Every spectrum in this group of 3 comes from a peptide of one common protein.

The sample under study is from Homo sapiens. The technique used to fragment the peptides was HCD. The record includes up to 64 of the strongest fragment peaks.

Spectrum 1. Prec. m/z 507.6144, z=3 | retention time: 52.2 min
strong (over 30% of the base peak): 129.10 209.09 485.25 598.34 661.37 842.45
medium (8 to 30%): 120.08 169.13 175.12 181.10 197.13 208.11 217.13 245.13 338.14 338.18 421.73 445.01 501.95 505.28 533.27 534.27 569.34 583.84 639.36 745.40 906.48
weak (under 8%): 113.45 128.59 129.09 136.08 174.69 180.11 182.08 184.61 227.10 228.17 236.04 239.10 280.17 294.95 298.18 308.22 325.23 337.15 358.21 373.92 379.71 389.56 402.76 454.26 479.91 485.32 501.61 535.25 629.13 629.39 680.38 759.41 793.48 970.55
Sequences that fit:
* QPEPVKPFLFYR, very high, 99%
Fragment ions:
- 120.08: F immonium
- 136.08: Y immonium
- 169.13: int PV-28
- 175.12: y1
- 197.13: int PV
- 208.11: b2-18
- 209.09: b2-17
- 217.13: int PF-28
- 227.10: int PE
- 228.17: int VK
- 245.13: int PF
- 325.23: int PVK
- 337.15: b3-18
- 338.14: b3-17
- 338.18: y2
- 358.21: int PFL
- 379.71: b7-18^2
- 389.56: y9^3
- 421.73: y6^2
- 485.25: y3
- 501.61: precursor-18^3
- 533.27: b5-18
- 569.34: int PVKPF
- 583.84: y9^2
- 598.34: y4
- 639.36: y10-18^2
- 661.37: b6-18
- 745.40: y5
- 759.41: b7-17
- 842.45: y6
- 906.48: b8-17
- 970.55: y7

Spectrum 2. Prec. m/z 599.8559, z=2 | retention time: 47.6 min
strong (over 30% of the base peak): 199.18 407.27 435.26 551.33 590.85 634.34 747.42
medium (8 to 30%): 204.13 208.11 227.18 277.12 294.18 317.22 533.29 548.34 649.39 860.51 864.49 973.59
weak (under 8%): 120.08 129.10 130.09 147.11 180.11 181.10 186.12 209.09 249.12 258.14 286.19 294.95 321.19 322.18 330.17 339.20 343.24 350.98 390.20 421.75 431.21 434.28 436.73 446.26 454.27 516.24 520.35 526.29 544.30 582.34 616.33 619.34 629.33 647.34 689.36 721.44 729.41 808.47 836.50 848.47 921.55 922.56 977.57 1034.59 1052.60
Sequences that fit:
* QPIILTSELGK, very high, 99%
Fragment ions:
- 129.10: y1-18
- 130.09: y1-17
- 147.11: y1
- 186.12: y2-18
- 199.18: int II-28
- 204.13: y2
- 208.11: b2-18
- 209.09: b2-17
- 227.18: int II
- 258.14: y5-18^2
- 317.22: y3
- 321.19: b3-18
- 322.18: b3-17
- 330.17: int SEL
- 339.20: b3
- 421.75: y8-18^2
- 431.21: int LTSE
- 434.28: b4-18
- 435.26: b4-17
- 446.26: y4
- 533.29: y5
- 548.34: b5-17
- 590.85: precursor-18^2
- 616.33: y6-18
- 634.34: y6
- 649.39: b6-17
- 729.41: y7-18
- 747.42: y7
- 860.51: y8
- 864.49: b8-18
- 973.59: y9
- 977.57: b9-18
- 1034.59: b10-18
- 1052.60: b10

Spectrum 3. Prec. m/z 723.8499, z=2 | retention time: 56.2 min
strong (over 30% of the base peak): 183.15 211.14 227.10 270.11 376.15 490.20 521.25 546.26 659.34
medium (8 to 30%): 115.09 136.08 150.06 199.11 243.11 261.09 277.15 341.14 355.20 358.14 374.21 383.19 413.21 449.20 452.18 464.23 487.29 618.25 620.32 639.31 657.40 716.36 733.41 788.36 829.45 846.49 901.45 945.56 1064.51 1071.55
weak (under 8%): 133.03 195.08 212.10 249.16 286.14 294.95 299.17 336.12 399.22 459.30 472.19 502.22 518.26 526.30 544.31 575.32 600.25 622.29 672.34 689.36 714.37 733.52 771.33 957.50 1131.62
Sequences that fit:
* GDPIYLGIQNPEM, very high, 99%
Fragment ions:
- 136.08: Y immonium
- 150.06: y1
- 183.15: int PI-28
- 199.11: int PE-28
- 211.14: int PI
- 212.10: int NP
- 227.10: int PE
- 243.11: int QN
- 249.16: int IY-28
- 261.09: y2-18
- 270.11: b3
- 277.15: int IY
- 299.17: int GIQ
- 341.14: int NPE
- 355.20: a4
- 358.14: y3-18
- 374.21: int PIY
- 376.15: y3
- 383.19: b4
- 413.21: int GIQN
- 472.19: y4-18
- 487.29: int PIYL
- 490.20: y4
- 518.26: a5
- 544.31: int PIYLG
- 546.26: b5
- 600.25: y5-18
- 618.25: y5
- 657.40: int PIYLGI
- 659.34: b6
- 716.36: b7
- 771.33: y7-17
- 788.36: y7
- 829.45: b8
- 901.45: y8
- 957.50: b9
- 1064.51: y9
- 1071.55: b10

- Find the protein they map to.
  Interleukin-36 gamma (IL36G, Q9NZH8).

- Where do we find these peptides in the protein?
  GDPIYLGIQNPEM (72-84), QPEPVKPFLFYR (110-121), QPIILTSELGK (147-157).

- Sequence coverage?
  The sequence coverage is 36 of 169 residues, equal to 21%.